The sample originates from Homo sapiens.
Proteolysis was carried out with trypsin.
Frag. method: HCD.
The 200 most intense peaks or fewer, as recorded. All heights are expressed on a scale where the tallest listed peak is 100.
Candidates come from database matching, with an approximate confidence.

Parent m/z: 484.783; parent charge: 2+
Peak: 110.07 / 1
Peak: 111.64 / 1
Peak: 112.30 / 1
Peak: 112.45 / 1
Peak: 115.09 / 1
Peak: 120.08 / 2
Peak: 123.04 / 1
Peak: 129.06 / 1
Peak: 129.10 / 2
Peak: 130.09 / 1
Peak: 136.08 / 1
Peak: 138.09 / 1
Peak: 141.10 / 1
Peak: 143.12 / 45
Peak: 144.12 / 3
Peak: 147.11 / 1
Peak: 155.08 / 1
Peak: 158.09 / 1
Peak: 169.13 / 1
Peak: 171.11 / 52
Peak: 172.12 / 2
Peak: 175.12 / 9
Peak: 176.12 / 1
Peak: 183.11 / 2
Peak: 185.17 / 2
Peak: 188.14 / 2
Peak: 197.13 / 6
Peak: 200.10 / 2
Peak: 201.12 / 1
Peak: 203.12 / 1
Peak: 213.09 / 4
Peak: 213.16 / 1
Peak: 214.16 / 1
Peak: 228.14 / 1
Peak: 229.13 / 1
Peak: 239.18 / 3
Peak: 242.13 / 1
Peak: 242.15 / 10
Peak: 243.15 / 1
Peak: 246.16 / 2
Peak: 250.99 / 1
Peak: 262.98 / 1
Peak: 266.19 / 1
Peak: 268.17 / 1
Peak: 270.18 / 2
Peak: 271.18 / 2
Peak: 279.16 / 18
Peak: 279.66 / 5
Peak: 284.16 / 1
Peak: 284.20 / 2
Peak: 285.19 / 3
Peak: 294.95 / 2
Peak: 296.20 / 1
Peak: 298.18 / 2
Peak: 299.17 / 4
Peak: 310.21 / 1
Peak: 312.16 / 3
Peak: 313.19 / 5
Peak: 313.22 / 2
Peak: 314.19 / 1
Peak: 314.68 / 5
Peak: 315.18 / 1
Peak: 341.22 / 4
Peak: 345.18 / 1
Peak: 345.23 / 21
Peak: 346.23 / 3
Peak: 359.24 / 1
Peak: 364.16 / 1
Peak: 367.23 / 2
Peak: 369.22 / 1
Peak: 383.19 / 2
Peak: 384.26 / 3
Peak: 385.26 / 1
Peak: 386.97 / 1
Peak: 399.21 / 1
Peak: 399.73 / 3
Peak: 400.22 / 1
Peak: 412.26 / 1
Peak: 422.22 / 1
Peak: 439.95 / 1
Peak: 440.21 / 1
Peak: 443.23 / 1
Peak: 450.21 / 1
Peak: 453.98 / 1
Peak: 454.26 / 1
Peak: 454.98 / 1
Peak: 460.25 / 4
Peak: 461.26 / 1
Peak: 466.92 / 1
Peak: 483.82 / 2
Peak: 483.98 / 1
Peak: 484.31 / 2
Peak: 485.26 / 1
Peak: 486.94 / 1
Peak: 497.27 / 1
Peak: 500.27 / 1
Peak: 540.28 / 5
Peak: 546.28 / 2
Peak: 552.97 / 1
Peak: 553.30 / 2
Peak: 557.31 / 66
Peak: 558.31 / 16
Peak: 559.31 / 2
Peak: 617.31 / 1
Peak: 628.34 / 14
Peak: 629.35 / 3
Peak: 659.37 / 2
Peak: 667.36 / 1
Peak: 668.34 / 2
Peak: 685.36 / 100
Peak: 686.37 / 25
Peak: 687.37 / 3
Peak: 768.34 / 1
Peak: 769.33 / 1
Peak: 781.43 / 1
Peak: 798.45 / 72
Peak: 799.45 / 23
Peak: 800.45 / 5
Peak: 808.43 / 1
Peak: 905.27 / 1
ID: AVLGAPDVAR
Match confidence: near certain
Also possible: none
Modifications: none
Monoisotopic mass: 967.5451 Da
Share of listed intensity explained: 88%
Protein: Kelch-like protein 34 (KLHL34, Q8N239)
Taxon: Homo sapiens
Precursor neutral mass: 967.551 Da
Ions assigned:
| m/z | ion |
|---|---|
| 175.12 | y1 |
| 246.16 | y2 |
| 345.23 | y3 |
| 460.25 | y4 |
| 557.31 | y5 |
| 279.16 | y5^2 |
| 628.34 | y6 |
| 314.68 | y6^2 |
| 685.36 | y7 |
| 798.45 | y8 |
| 399.73 | y8^2 |
| 171.11 | b2 |
| 284.20 | b3 |
| 341.22 | b4 |
| 412.26 | b5 |
| 158.09 | y1-NH3 |
| 229.13 | y2-NH3 |
| 443.23 | y4-NH3 |
| 540.28 | y5-NH3 |
| 667.36 | y7-H2O |
| 668.34 | y7-NH3 |
| 781.43 | y8-NH3 |
| 266.19 | b3-H2O |
| 143.12 | a2 |
| 313.22 | a4 |
| 384.26 | a5 |
| 185.17 | int. VL-CO |
| 213.09 | int. PD |
| 213.16 | int. VL |
| 242.15 | int. LGA |
| 270.18 | int. VLG |
| 312.16 | int. PDV |
| 383.19 | int. APDV |
| 144.12 | a2+i |
| 172.12 | b2+i |
| 176.12 | y1+i |
| 243.15 | int. LGA+i |
| 279.66 | y5^2+i |
| 315.18 | y6^2+i |
| 346.23 | y3+i |
| 385.26 | a5+i |
| 461.26 | y4+i |
| 558.31 | y5+i |
| 559.31 | y5+2i |
| 629.35 | y6+i |
| 686.37 | y7+i |
| 687.37 | y7+2i |
| 799.45 | y8+i |
| 800.45 | y8+2i |